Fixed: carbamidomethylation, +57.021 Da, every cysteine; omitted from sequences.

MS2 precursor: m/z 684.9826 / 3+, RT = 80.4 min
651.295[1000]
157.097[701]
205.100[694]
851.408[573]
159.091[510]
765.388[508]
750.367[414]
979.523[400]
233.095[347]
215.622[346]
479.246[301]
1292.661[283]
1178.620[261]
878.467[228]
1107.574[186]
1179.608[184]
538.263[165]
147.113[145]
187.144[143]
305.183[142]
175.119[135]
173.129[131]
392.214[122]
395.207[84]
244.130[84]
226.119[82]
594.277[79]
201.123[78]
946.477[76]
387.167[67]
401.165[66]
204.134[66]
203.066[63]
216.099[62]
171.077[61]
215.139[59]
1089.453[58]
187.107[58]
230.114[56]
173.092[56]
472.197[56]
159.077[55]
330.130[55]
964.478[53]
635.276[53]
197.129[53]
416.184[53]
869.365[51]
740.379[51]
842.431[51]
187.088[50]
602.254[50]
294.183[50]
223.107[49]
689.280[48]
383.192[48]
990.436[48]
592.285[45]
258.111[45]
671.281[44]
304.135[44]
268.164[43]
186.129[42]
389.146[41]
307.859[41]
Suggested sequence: SDWTQADVDALTVGDSSTGK
Match probability: 99%
Modifications: none
Formula: C85H133N23O36
Precursor error: -1.2 ppm
Species: Streptococcus mutans
Precursor neutral mass: 2051.926 Da
Residues the ladder does not order: S1-D2, T4-A6, D7-A10
Peak assignments: 147.113 y1 +K, 204.134 y2 +G, 305.183 y3 +T, 392.214 y4 +S, 479.246 y5 +S, 594.277 y6 +D, 651.295 y7 +G, 750.367 y8 +V, 851.408 y9 +T, 203.066 b2 +SD, 389.146 b3 +W, 689.280 b6 +TQA, 1089.453 b10, 187.107 y2-NH3, 946.477 y10-H2O, 671.281 b6-H2O, 330.130 internal DVD, 401.165 internal ADVD, 159.091 immonium W

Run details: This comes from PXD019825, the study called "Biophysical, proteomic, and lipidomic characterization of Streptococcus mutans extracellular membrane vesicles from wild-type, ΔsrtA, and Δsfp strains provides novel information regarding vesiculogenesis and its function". Organism(s): Streptococcus mutans serotype C. Bligh and Dyer protein extraction, trypsin/Lys-C digestion, nanoLC on C18 with a 260 min gradient, Q Exactive HF Orbitrap, label-free, data-dependent acquisition. Recorded for this sample: material: cytoplasmic membrane; medium: Terleckyj defined medium; genotype: srtA deletion. Proteolysis was carried out with trypsin. Measured on Q Exactive HF.